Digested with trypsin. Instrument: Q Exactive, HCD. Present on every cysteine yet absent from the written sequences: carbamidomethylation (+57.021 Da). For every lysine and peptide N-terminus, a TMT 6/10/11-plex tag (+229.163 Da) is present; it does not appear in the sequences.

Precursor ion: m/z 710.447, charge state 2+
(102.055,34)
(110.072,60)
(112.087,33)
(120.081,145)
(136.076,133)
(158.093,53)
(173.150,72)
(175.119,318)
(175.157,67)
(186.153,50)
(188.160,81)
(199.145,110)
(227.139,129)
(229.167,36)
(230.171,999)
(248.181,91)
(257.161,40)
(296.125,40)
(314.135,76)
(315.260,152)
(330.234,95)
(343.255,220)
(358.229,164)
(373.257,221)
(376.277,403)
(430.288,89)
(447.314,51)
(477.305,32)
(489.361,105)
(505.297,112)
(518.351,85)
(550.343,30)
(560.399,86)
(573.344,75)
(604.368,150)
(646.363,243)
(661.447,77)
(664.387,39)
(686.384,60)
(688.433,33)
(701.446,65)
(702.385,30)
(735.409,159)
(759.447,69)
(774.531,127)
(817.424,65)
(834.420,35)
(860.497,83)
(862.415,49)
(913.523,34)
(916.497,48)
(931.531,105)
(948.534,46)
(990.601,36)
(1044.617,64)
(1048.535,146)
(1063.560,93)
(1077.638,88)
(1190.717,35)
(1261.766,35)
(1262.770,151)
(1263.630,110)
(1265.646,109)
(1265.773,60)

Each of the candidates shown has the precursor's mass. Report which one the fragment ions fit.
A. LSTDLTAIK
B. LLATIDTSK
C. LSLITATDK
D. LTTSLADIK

A, namely LSTDLTAIK.

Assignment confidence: confident
Fragment ions: {"y1 +K": 376.277, "y2 +I": 489.361, "y3 +A": 560.399, "y4 +T": 661.447, "y5 +L": 774.531, "y7 +TD": 990.601, "y8 +S": 1077.638, "b1 +L": 343.255, "b2 +S": 430.288, "b4 +TD": 646.363, "b5 +L": 759.447, "b6 +T": 860.497, "b7 +A": 931.531, "b8 +I": 1044.617, "b7-H2O": 913.523, "a1": 315.260, "precursor-H2O^2": 701.446, "cleaved tag": 230.171}
Probably co-isolated: QFVMPTDVVR, 2+, precursor 710.90. Ions: y1 175.119, y3 373.257, b2 505.297, b3 604.368, y6 686.384, b4 735.409, y7 817.424, y8 916.497, b7 1048.535, y9 1063.560